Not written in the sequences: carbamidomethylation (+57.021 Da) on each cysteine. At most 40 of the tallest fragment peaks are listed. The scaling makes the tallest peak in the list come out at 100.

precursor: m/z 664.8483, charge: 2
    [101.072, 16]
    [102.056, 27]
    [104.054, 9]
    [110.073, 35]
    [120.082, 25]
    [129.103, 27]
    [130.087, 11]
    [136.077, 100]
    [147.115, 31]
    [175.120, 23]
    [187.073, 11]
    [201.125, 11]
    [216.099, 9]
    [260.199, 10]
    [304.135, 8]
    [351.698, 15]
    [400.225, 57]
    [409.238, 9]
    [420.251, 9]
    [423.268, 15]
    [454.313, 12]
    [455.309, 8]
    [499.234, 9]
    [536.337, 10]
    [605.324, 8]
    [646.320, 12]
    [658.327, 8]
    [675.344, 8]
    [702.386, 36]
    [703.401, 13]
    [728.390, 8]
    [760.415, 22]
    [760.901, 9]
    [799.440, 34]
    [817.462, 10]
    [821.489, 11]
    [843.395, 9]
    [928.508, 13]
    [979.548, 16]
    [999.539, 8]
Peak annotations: y1 +K (147.115), y2 +I (260.199), y3 +Y (423.268), y4 +I (536.337), y7 +DAV (821.489), y9 +GT (979.548), b2 +EG (187.073), y1-H2O (129.103), y1-NH3 (130.087), a1 (102.056), immonium Y (136.077)
Plausible peptides:
#1 EGYGTDAVIYIK, 99%
Formula: C61H93N13O20
Calculated mass: 1327.6660 Da
Share of listed intensity explained: 37%
Backbone bonds with an ion: 7 of 11
Taxon: Homo sapiens
Measured neutral mass: 1327.682 Da
Residues whose order the peaks leave open: E1-G2, G4-T5, D6-V8

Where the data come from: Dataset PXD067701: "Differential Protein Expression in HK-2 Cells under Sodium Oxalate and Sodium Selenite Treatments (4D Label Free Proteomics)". Sample species: Homo sapiens. Digestion was done with trypsin. MS/MS on Q Exactive, fragmentation by HCD.